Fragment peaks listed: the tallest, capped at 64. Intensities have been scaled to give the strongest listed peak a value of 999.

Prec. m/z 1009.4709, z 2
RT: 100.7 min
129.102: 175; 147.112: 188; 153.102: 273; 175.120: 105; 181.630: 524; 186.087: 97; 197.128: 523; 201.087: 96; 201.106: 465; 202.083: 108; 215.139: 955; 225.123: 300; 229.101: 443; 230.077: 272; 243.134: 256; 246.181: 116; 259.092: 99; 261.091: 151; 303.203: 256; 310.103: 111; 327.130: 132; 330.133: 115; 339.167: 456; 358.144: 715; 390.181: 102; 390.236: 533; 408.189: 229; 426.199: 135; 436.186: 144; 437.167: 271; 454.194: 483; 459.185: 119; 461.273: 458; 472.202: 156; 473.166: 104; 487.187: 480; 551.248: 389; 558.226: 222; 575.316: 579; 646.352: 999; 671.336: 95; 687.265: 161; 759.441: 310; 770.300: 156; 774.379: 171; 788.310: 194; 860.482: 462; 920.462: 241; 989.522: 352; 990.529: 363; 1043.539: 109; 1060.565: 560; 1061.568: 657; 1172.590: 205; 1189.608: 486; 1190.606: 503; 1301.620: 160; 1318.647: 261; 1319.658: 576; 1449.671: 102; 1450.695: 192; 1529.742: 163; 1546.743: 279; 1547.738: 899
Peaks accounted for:
* 129.102 = y1-H2O
* 147.112 = y1
* 186.087 = int AN
* 201.087 = int EA
* 201.106 = int PM-CO
* 202.083 = int ND-CO
* 215.139 = a2
* 225.123 = b2-H2O
* 229.101 = int PM
* 230.077 = int ND
* 243.134 = b2
* 246.181 = y2
* 259.092 = int EE
* 261.091 = int ME
* 303.203 = y3
* 327.130 = int NDP
* 339.167 = b3-H2O
* 358.144 = int PME
* 390.236 = y4
* 454.194 = b4-H2O
* 461.273 = y5
* 472.202 = b4
* 487.187 = int PMEE
* 551.248 = b5-H2O
* 558.226 = int PMEEA
* 575.316 = y6
* 646.352 = y7
* 687.265 = int PMEEAE
* 759.441 = y8
* 860.482 = y9
* 989.522 = y10
* 990.529 = y10 13C
* 1043.539 = y11-NH3
* 1060.565 = y11
* 1061.568 = y11 13C
* 1172.590 = y12-NH3
* 1189.608 = y12
* 1190.606 = y12 13C
* 1301.620 = y13-NH3
* 1318.647 = y13
* 1546.743 = y15
Ranking: {"ELNDPMEEAETIANASGVK": 0.99}
Chemical formula: C83H136N22O34S | Calculated mass: 2016.9310 Da | Mass error: -1.9 ppm | Backbone bonds with an ion: 15 of 18 | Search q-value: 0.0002 | Specificity: one end was not made by the enzyme

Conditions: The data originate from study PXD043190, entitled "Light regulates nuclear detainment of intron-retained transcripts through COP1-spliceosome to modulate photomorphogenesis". Derived from Arabidopsis thaliana. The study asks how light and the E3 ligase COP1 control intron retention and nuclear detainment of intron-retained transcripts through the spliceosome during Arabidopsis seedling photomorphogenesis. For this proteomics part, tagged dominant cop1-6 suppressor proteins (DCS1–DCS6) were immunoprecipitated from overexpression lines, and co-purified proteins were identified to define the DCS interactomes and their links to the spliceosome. Recorded for this sample: genotype: DCS2 overexpression (YFP tag); treatment: immunoprecipitation bait DCS2 (YFP tag). The digesting enzyme was trypsin. Measured on Orbitrap Fusion (HCD).